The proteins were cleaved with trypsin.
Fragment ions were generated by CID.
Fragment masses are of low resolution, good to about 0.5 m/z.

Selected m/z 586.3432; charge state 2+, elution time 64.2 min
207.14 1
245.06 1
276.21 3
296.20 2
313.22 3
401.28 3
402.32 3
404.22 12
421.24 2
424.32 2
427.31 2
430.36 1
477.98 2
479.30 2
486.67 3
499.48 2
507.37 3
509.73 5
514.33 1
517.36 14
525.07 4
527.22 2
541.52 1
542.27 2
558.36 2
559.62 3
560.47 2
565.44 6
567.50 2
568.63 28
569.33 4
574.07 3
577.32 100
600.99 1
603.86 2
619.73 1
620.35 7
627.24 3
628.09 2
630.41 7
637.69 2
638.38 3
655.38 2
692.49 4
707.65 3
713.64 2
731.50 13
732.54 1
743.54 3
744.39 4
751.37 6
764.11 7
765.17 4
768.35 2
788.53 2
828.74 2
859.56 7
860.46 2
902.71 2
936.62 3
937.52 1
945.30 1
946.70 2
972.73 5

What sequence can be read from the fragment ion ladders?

The precursor ion (m/z 586.3432, charge 2+) has a neutral mass of 1170.672 Da.

y ions in order from the C-terminus, measured from water plus a proton (19.018):
y2 276.21: +257.19 = maybe A + W, or C(+57.02) + P, or E + K/Q, or R + T; order not shown
y3 404.22: +128.01 = K/Q
y4 517.36: +113.14 = L/I
y5 630.41: +113.05 = L/I
y6 731.50: +101.09 = T
y7 859.56: +128.06 = K/Q
y8 972.73: +113.17 = L/I
Taking the last y ion from MH+ leaves 198.95 = maybe A + K/Q; order not shown

These steps get as far as (198.95 Da)L(K/Q)TLL(K/Q)(257.19 Da), leaving the gaps open. Read L as L or I.

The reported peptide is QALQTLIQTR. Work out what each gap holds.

QA accounts for the 198.95 gap (calc. 199.096).
TR accounts for the 257.19 gap (calc. 257.149).
Calculated mass 1170.672 Da; observed 1170.672 Da.

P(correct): 99%
Interpreted peaks: parent-H2O++ = 577.32, y4 = 517.36, y6 = 731.50, y3 = 404.22, y5 = 630.41, y7 = 859.56, y8 = 972.73, b3 = 313.22, y2 = 276.21, b6-NH3 = 638.38, y7 M+1 = 860.46, y6 M+1 = 732.54